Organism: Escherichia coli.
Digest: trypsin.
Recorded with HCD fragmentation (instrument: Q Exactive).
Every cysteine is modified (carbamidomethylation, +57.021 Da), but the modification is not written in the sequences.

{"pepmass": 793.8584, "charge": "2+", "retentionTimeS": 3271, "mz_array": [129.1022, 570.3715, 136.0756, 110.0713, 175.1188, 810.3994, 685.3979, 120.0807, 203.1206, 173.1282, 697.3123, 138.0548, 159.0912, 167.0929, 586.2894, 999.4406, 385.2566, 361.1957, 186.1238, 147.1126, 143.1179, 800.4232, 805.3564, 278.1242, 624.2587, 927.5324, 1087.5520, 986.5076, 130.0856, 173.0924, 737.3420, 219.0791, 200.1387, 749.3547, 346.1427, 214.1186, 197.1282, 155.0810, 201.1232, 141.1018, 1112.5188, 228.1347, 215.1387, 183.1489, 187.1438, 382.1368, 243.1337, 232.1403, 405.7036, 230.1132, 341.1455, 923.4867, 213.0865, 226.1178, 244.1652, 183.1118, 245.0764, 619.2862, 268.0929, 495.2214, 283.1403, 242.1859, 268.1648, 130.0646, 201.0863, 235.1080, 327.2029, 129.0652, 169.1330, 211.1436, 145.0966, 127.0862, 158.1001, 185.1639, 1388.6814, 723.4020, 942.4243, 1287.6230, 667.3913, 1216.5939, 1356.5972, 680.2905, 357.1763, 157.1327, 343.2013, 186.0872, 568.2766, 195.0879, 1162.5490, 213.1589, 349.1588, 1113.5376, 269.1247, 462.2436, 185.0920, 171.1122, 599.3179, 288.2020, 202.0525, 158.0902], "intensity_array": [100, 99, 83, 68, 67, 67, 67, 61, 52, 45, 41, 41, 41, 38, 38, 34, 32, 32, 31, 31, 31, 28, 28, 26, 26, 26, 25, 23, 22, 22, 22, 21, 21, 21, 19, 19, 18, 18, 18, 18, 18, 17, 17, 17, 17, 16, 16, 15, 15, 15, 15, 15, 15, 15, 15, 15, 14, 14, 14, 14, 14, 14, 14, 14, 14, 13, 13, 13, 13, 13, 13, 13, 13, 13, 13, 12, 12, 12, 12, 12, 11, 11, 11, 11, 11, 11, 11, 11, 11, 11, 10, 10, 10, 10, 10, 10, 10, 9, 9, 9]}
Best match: MVDELGHWEEWR (almost certain, 99%)
PTMs: none
Chemical formula: C71H99N19O21S
Calculated mass: 1585.6984 Da
Intensity explained: 18%
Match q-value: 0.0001
Source protein: Uncharacterized electron transport protein YkgF (ykgF, P77536)
Residues: 41-52
Organism: Escherichia coli
Measured neutral mass: 1585.702 Da
Residues whose order the peaks leave open: M1-V2
Marked peaks: 110.0713 (imm(H)) | 158.0902 (y1-NH3) | 159.0912 (imm(W)) | 175.1188 (y1) | 203.1206 (a2) | 346.1427 (b3) | 361.1957 (y2) | 619.2862 (y4) | 805.3564 (y5) | 942.4243 (y6) | 999.4406 (y7) | 1112.5188 (y8) | 1356.5972 (y10)